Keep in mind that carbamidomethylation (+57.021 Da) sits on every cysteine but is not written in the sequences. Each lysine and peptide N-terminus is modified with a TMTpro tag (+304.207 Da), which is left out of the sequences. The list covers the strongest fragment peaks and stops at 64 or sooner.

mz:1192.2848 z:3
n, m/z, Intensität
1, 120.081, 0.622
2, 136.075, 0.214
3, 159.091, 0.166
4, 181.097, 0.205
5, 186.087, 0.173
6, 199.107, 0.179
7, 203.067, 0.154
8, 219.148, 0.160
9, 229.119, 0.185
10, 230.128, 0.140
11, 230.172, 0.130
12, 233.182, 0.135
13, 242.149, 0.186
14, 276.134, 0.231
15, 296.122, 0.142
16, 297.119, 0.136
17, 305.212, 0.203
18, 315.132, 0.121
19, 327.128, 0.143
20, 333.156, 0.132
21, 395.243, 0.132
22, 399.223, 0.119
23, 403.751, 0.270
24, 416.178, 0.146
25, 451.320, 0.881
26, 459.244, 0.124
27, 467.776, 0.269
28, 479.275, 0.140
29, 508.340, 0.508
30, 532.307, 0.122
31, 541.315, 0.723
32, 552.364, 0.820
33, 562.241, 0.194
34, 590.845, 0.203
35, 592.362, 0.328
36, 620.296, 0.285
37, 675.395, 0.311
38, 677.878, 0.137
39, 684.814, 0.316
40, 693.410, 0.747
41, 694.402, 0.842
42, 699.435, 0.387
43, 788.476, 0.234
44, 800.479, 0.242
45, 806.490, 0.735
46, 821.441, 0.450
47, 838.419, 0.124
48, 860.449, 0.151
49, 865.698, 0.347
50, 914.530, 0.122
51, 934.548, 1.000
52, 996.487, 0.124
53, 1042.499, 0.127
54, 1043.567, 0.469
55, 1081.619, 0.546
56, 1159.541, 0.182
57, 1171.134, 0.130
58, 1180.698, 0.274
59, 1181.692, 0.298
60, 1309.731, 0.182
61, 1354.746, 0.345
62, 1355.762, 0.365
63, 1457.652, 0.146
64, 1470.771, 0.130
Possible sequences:
1. SSLTIQFVEGQFVDSYDPTIENTFTK - 0.99
Molecular formula: C150[13C]14H250N32[15N]4O52 | Calculated monoisotopic mass: 3573.8376 Da | Precursor mass error: -1.4 ppm | Backbone bonds with an ion: 16 of 25 | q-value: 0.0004 | Protein match: GTP-binding protein Rheb (RHEB, Q15382) | Protein's organism: Homo sapiens | Measured neutral mass: 3573.833 Da
Peak annotations:
mz,ion
120.081,imm. F
136.075,imm. Y
181.097,int(PT-H2O)
186.087,int(GQ)
199.107,int(PT)
203.067,int(DS)
229.119,int(VE)
242.149,int(IQ)
276.134,int(QF)
297.119,int(EGQ-H2O)
305.212,intact tag
315.132,int(EGQ)
333.156,int(GQF)
451.320,y1
479.275,b2
552.364,y2
592.362,b3
675.395,b4-H2O
677.878,y9(2+)
693.410,b4
699.435,y3
788.476,b5-H2O
800.479,y4
806.490,b5
860.449,y12(2+)
914.530,y5
934.548,b6
1043.567,y6
1081.619,b7
1180.698,b8
1181.692,b8 13C
1309.731,b9
1354.746,y9

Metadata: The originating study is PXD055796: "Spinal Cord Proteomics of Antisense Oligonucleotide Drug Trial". The material is from Homo sapiens. The sample: run type: fraction series; material: spinal cord tissue; extract: high-pH reversed-phase peptide fraction; fraction: 86. Protein cleavage by trypsin. Mass spectrometer Orbitrap Astral, fragmentation HCD.